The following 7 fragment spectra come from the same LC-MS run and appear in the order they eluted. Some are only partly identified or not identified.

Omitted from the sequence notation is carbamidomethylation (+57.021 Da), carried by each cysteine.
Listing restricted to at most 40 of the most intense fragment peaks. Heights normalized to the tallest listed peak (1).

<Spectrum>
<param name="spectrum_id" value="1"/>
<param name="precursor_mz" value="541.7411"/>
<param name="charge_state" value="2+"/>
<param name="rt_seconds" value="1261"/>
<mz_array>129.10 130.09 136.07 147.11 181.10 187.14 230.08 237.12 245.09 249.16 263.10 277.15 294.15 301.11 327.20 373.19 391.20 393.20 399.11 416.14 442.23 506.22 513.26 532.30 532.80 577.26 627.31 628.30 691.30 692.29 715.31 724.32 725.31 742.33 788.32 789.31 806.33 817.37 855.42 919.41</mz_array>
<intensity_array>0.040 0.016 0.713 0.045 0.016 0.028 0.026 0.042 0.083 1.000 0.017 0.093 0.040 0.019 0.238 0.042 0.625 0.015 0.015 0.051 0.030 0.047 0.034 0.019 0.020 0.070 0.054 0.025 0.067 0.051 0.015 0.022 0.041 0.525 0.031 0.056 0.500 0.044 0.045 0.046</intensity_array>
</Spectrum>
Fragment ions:
147.11: y1 +K
294.15: y2 +M[Oxidation]
391.20: y3 +P
691.30: y6 +NAD
806.33: y7 +N[Deamidated]
919.41: y8 +I
277.15: b2 +YI
506.22: b4 +N[Deamidated]N
577.26: b5 +A
692.29: b6 +D
129.10: y1-H2O
130.09: y1-NH3
327.20: y3-CH4SO
373.19: y3-H2O
442.23: y4-CH4SO
513.26: y5-CH4SO
627.31: y6-CH4SO
742.33: y7-CH4SO
788.32: y7-H2O
789.31: y7-NH3
855.42: y8-CH4SO
249.16: a2
230.08: internal-N[Deamidated]N
245.09: internal-PM[Oxidation]
301.11: internal-N[Deamidated]NA
416.14: internal-N[Deamidated]NAD
136.07: imm Y
Likeliest peptide: YIN[Deamidated]NADPM[Oxidation]K, probability 0.75; else YINN[Deamidated]ADPM[Oxidation]K, probability 0.20
Positional isomers that this scan does not fully resolve.
Neutral mass: 1081.468 Da

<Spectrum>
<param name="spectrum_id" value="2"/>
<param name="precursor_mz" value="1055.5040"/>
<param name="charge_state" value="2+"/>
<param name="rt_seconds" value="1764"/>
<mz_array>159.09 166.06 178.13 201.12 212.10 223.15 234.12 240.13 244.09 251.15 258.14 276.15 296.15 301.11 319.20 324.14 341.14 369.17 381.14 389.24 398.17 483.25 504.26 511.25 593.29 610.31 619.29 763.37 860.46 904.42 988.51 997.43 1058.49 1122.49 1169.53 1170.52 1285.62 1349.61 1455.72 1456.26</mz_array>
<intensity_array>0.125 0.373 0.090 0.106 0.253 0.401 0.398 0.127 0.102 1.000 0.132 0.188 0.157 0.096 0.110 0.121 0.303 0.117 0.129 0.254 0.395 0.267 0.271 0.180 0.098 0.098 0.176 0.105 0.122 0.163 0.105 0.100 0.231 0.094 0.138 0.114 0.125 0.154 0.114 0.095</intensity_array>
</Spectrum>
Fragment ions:
276.15: y2 +EK
389.24: y3 +L
504.26: y4 +N[Deamidated]
619.29: y5 +D
904.42: y8 +GVE
1122.49: y10 +M[Oxidation]A
1349.61: y12 +VQ
251.15: b2 +LH
860.46: b8
988.51: b9 +Q
258.14: y2-H2O
1058.49: y10-CH4SO
1285.62: y12-CH4SO
1455.72: y14-CH4SO
223.15: a2
301.11: internal-NEG
341.14: internal-PNE
398.17: internal-PNEG
511.25: internal-PNEGI
610.31: internal-PNEGIV
Likeliest peptide: LHPNEGIVQM[Oxidation]AGVEDN[Deamidated]LEK, probability 0.99
Molecular formula: C89H144N24O33S; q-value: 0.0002; Neutral mass: 2108.993 Da

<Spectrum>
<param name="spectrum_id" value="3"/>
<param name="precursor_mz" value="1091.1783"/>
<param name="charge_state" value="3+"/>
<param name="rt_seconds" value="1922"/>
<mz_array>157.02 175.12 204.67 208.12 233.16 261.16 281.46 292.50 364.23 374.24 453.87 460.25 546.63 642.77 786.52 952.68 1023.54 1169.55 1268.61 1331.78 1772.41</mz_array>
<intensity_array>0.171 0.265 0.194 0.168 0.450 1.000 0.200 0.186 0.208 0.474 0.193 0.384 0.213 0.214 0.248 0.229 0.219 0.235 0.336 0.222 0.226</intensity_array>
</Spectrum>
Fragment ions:
261.16: b2 +FL
374.24: b3 +L
1169.55: b11
1268.61: b12 +V
233.16: a2
364.23: internal-LIH
Likeliest peptide: FLLIHGSGDDNVHVQNTM[Oxidation]QMMEALIQAN[Deamidated]K, probability 0.50; else FLLIHGSGDDNVHVQN[Deamidated]TM[Oxidation]QMMEALIQANK, probability 0.05
Neutral mass: 3270.513 Da

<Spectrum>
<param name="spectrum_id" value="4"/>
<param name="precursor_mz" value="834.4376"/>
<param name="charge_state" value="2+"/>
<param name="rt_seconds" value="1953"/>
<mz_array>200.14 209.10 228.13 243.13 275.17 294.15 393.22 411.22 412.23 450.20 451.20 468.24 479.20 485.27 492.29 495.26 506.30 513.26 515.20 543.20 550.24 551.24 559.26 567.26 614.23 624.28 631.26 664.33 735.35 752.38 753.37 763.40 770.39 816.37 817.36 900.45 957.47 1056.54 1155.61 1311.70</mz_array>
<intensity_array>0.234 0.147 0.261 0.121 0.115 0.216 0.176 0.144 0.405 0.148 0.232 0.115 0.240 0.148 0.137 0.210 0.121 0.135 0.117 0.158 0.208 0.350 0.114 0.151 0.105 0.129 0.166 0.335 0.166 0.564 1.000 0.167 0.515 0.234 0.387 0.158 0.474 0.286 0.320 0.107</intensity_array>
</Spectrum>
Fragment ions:
450.20: y3 +CE[Methyl]K
551.24: y4 +T
664.33: y5 +L
763.40: y6 +V
900.45: y7 +H
957.47: y8 +G
1056.54: y9 +V
1155.61: y10 +V
1311.70: y12 +GV
228.13: b3 +GGL
513.26: b6 +EGV
752.38: b15-H2O(2+)
200.14: a3
485.27: a6
294.15: internal-VGH
393.22: internal-VVGH
Likeliest peptide: GGLEGVVVGHVLTCE[Methyl]K, probability 0.90
Molecular formula: C72H122N20O23S; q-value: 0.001; Neutral mass: 1666.861 Da

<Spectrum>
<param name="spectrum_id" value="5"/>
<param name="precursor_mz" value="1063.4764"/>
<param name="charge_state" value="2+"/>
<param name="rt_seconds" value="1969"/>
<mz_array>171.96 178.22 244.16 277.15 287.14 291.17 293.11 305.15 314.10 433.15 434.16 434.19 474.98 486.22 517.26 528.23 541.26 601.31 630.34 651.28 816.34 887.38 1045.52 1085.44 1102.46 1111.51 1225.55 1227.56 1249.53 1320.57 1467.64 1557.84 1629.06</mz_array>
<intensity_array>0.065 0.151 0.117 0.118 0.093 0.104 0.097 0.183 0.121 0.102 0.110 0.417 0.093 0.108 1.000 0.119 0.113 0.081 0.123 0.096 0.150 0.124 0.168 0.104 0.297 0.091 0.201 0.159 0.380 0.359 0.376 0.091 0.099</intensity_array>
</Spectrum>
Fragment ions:
816.34: y6
887.38: y7 +A
1102.46: y9 +SQ
1249.53: y10 +F
1320.57: y11 +A
1467.64: y12 +F
1111.51: b10
1085.44: y9-NH3
528.23: b5-H2O
433.15: internal-TDSE
Likeliest peptide: LTDSEIFAFSQANSE[Methyl]HCR, probability 0.35
Neutral mass: 2124.938 Da

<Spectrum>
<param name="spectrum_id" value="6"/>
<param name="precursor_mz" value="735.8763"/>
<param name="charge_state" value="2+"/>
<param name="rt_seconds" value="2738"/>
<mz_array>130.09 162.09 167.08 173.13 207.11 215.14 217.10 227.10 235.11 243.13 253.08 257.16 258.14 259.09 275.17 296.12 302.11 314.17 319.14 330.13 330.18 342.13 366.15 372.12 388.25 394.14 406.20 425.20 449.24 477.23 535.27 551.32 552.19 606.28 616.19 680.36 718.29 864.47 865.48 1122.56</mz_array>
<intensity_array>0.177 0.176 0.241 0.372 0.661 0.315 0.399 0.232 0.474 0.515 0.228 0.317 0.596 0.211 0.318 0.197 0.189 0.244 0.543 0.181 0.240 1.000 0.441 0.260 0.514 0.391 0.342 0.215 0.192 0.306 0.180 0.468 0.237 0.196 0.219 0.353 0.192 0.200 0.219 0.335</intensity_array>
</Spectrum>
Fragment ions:
275.17: y2 +QK
388.25: y3 +I
551.32: y4 +Y
680.36: y5 +E
864.47: y7 +AL
1122.56: y9 +EE
235.11: b2 +FS
477.23: b4 +LE
606.28: b5 +E
130.09: y1-NH3
257.16: y2-H2O
258.14: y2-NH3
217.10: b2-H2O
330.18: b3-H2O
207.11: a2
449.24: a4
215.14: internal-LE-CO
243.13: internal-LE
259.09: internal-EE
314.17: internal-EAL
330.13: internal-EEA
406.20: internal-LEY
865.48: y7 iso1
Likeliest peptide: FSLEEALEYIQK at M+1, probability 0.99
Molecular formula: C68H104N14O22; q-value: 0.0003; Neutral mass: 1469.738 Da (M+1 peak)

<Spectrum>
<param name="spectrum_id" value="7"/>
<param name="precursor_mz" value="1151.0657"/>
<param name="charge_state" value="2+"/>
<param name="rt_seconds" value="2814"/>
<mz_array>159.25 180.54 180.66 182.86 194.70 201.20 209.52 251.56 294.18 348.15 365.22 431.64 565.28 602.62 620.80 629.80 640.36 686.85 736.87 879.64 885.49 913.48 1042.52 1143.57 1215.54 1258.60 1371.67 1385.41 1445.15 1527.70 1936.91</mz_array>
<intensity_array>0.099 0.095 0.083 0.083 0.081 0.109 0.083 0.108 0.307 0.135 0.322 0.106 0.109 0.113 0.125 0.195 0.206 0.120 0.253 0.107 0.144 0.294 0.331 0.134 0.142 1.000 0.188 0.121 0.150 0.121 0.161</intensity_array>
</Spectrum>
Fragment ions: no assignments
Likeliest peptide: no peptide assigned
Neutral mass: 2300.117 Da

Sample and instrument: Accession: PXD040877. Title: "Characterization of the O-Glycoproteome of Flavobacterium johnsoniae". Sample organism: Flavobacterium johnsoniae UW101. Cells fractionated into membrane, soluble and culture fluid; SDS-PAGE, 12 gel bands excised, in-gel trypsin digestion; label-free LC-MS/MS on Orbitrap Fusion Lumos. Conditions of this sample: strain: UW101; material: soluble fraction; extract: SDS-PAGE gel bands, trypsin digest. Enzyme: trypsin. Spectra from Orbitrap Fusion Lumos.